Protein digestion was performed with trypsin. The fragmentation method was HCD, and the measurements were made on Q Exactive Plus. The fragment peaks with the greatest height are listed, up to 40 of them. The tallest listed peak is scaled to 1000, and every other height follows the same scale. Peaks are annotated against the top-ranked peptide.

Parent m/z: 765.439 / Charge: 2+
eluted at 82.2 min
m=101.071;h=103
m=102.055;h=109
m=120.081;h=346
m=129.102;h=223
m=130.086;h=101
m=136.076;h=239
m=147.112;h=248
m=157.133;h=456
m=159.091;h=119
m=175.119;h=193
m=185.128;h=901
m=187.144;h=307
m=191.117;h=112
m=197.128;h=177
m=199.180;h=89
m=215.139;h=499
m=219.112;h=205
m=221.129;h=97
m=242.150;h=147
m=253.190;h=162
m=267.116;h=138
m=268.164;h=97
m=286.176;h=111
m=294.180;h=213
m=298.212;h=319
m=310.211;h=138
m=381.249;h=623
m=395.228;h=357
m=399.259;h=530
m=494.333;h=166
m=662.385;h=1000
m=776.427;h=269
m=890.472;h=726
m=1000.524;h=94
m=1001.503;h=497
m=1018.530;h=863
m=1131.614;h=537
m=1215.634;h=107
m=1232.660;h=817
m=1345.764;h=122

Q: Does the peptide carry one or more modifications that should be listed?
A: None.

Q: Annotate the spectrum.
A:
- 147.112: y1 +K
- 294.180: y2 +F
- 395.228: y3 +T
- 662.385: y6 +PGL
- 776.427: y7 +N
- 890.472: y8 +N
- 1018.530: y9 +Q
- 1131.614: y10 +L
- 1232.660: y11 +T
- 185.128: b2 +AL
- 298.212: b3 +I
- 399.259: b4 +T
- 129.102: y1-H2O
- 130.086: y1-NH3
- 1000.524: y9-H2O
- 1001.503: y9-NH3
- 1215.634: y11-NH3
- 381.249: b4-H2O
- 494.333: b5-H2O
- 157.133: a2
- 187.144: IT-CO internal
- 197.128: IT-H2O internal
- 215.139: IT internal
- 242.150: LQ internal
- 268.164: PGL internal
- 101.071: imm Q
- 120.081: imm F

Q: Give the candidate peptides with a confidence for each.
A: ALITLQNNPGLTFK
Confidence in the match: very strong
Competing matches: -

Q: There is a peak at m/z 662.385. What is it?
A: The signal at m/z 662.385 is annotated y6: the last 6 residues (PGLTFK), charge 1+.